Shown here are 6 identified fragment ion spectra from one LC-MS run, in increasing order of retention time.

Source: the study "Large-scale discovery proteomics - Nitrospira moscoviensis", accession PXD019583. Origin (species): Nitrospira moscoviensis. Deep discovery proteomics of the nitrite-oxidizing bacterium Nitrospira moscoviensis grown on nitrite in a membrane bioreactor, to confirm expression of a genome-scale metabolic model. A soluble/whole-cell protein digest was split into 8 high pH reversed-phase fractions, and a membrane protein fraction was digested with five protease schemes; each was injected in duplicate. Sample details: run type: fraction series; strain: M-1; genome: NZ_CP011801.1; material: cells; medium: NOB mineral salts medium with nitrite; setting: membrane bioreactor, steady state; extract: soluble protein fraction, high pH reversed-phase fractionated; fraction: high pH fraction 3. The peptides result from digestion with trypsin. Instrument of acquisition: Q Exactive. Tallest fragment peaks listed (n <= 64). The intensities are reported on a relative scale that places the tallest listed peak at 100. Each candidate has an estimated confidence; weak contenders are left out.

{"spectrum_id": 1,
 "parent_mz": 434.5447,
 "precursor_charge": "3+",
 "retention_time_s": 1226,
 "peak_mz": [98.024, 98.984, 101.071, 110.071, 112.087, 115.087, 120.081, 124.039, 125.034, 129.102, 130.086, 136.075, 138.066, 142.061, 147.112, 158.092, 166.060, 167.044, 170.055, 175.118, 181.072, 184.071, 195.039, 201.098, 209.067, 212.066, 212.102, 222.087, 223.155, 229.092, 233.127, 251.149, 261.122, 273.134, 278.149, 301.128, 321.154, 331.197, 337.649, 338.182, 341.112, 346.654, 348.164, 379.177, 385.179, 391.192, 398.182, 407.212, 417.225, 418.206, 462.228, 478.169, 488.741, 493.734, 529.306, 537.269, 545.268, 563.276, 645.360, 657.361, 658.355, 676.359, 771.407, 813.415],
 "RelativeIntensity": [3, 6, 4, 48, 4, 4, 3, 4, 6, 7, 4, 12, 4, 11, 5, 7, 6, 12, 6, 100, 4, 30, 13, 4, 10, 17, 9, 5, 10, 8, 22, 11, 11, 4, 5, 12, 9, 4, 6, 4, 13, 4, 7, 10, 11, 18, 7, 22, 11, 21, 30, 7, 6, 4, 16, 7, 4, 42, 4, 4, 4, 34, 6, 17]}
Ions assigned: y1 +R 175.118, y3 +SE 391.192, y4 +A 462.228, y5 +T 563.276, y6 +L 676.359, y7 +H 813.415, y7²⁺ 407.212, y8²⁺ +Y 488.741, y9²⁺ +P 537.269, b2 +NN 229.092, y1-NH3 158.092, y5-H2O 545.268, y5-H2O²⁺ 273.134, y6-H2O 658.355, b2-NH3 212.066, a2 201.098, int(NP) 212.102, int(HL-CO) 223.155, int(PY-CO) 233.127, int(HL) 251.149, int(PY) 261.122, int(YH) 301.128, int(PYH) 398.182, Imm-H 110.071, Imm-R-NH3 112.087, Imm-Y 136.075
Putative peptide: NNPYHLTASER
Estimated confidence: 99%

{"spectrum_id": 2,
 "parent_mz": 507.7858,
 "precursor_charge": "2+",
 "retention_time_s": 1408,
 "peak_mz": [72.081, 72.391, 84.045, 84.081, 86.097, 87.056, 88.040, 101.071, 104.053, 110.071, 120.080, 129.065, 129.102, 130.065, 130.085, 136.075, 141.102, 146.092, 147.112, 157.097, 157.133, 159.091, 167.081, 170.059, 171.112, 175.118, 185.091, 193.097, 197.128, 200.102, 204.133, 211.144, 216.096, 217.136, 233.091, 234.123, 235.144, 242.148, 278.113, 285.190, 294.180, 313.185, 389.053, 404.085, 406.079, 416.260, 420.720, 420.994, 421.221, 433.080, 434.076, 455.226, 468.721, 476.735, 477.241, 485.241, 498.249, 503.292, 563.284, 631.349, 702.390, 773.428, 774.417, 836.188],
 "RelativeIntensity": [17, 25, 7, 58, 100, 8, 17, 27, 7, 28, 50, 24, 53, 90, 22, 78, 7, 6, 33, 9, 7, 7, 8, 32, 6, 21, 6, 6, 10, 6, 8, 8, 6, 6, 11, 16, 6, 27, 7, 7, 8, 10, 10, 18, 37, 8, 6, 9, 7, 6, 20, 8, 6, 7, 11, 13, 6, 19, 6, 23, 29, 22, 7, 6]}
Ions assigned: y1 +R 175.118, y4 +GAL 416.260, y5 +S 503.292, y6 +Q 631.349, y7 +A 702.390, y8 +A 773.428, b2 +AG 129.065, b3 +L 242.148, b4 +A 313.185, a2 101.071, a4 285.190, int(SGA) 216.096, Imm-Q-NH3 84.045, Imm-L/I 86.097
Putative peptide: AGLAAQSGALR
Estimated confidence: 99%

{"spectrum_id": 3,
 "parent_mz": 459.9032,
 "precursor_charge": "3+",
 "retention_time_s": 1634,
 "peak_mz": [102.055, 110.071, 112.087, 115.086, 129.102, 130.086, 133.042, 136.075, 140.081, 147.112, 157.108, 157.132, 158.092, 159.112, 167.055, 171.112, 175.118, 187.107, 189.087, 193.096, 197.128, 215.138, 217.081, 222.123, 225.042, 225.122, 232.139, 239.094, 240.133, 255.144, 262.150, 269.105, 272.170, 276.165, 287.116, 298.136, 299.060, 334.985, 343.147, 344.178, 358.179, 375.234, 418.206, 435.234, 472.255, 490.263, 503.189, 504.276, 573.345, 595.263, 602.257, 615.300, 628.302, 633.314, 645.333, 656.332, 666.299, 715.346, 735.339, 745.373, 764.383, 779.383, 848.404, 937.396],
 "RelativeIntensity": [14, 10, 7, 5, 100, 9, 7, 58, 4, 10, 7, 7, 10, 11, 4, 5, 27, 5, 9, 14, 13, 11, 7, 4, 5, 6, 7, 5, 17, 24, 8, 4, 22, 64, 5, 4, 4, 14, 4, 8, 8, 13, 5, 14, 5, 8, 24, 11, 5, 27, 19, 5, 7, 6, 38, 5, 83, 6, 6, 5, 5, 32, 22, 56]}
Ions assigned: y1 +R 175.118, y2 +S 262.150, y3 +L 375.234, y4 +E 504.276, y5 +E 633.314, b4 490.263, y1-H2O 157.108, y1-NH3 158.092, b4-H2O 472.255, b6-H2O 656.332, Imm-E 102.055, Imm-R-NH3 112.087, Imm-Y 136.075
Putative peptide: KPYTPSAEELSR
Estimated confidence: 99%

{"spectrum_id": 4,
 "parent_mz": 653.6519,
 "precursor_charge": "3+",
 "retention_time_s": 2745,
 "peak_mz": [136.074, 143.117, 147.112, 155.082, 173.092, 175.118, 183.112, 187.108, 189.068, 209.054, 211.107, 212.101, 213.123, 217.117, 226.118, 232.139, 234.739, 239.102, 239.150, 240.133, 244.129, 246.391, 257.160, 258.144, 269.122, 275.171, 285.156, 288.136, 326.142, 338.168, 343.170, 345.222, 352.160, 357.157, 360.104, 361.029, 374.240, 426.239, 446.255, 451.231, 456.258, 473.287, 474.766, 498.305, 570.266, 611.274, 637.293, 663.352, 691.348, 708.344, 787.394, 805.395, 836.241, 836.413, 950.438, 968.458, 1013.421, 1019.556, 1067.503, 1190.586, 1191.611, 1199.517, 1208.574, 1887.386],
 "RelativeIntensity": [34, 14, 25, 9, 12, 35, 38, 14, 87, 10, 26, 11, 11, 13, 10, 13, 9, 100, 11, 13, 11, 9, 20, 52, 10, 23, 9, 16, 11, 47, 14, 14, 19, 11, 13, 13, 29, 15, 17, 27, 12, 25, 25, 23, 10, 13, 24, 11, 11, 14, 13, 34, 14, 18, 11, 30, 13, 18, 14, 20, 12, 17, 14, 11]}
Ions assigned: y1 +K 147.112, y2 +Q 275.171, y3 +V 374.240, y11 1190.586, y16²⁺ 836.413, b2 +MG 189.068, b3 +V 288.136, y2-H2O 257.160, y2-NH3 258.144, b4-H2O 357.157, int(GVS-H2O) 226.118, int(GVS) 244.129, int(DED) 360.104
Putative peptide: MGVSVASHSSALDEDVVQK
Estimated confidence: 90%

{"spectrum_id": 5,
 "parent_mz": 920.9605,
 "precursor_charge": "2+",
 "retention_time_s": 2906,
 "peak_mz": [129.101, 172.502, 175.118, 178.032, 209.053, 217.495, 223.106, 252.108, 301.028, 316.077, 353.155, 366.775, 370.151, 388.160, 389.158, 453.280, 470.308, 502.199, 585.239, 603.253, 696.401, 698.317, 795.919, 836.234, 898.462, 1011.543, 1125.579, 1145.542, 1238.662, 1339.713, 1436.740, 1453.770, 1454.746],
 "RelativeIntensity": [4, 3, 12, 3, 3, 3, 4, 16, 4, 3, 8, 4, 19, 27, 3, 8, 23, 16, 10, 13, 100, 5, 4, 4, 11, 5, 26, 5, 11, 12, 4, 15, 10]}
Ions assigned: y1 +R 175.118, y4 +PVV 470.308, y6 +PE 696.401, y8 +SD 898.462, y9 +L 1011.543, y10 +N 1125.579, y11 +I 1238.662, y12 +T 1339.713, y13 +N 1453.770, y14²⁺ +H 795.919, b3 +SYH 388.160, b4 +N 502.199, b5 +T 603.253, b10 1145.542, y4-NH3 453.280, y13-NH3 1436.740, b3-H2O 370.151, b5-H2O 585.239, b6-H2O 698.317, a2 223.106, int(HN) 252.108, int(HNT) 353.155
Putative peptide: SYHNTINLSDPEPVVR
Estimated confidence: 99%

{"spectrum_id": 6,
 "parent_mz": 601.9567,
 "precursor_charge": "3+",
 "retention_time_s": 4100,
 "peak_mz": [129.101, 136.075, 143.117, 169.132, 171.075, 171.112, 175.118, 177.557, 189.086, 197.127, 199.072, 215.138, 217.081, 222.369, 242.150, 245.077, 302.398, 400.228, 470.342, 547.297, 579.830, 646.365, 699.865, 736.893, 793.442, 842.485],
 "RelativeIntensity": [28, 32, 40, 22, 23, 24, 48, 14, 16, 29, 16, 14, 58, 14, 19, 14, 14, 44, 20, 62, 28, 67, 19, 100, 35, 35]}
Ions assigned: y1 +R 175.118, y3 +PQ 400.228, y4 +F 547.297, y5 +V 646.365, y7 +PV 842.485, b2 +GL 171.112, b3 +A 242.150, a2 143.117, int(PV-CO) 169.132, int(SE-CO) 189.086, int(PV) 197.127, int(SE-H2O) 199.072, int(SE) 217.081, int(DE) 245.077
Putative peptide: GLASEEMDEPVVFPQR
Estimated confidence: 90%